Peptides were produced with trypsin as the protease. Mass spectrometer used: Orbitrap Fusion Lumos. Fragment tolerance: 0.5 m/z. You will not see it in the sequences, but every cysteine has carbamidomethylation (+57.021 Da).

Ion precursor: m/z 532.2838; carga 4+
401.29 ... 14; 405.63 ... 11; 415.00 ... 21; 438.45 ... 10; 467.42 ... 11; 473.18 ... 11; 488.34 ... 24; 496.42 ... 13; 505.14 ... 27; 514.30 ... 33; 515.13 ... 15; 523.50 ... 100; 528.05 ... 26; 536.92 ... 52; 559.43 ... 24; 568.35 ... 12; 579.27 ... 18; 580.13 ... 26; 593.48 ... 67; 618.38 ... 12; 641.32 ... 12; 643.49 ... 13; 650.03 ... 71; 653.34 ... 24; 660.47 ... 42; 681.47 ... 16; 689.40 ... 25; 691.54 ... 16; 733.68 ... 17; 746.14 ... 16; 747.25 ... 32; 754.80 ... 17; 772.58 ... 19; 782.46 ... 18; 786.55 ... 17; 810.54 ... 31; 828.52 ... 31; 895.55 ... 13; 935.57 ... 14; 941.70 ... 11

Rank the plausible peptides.
M[Oxidation]KDNITTDHIIPATADILK 99%

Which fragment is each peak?
m/z 523.50: b14+++
m/z 650.03: b11++
m/z 593.48: b10++
m/z 536.92: b9++
m/z 660.47: y6
m/z 828.52: y8
m/z 810.54: y8-H2O
m/z 505.14: b4
m/z 689.40: b12-H2O++
m/z 559.43: y5
m/z 488.34: y4
m/z 415.00: y8++
m/z 935.57: b8
m/z 618.38: b5
m/z 941.70: y9

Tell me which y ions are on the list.
y4, y5, y6, y8 and y9.

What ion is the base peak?
At m/z 523.50 the ion is b14+++, which denotes the first 14 residues (MKDNITTDHIIPAT), charge 3+.

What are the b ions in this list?
b4, b5, b8, b9, b10, b11 and b14.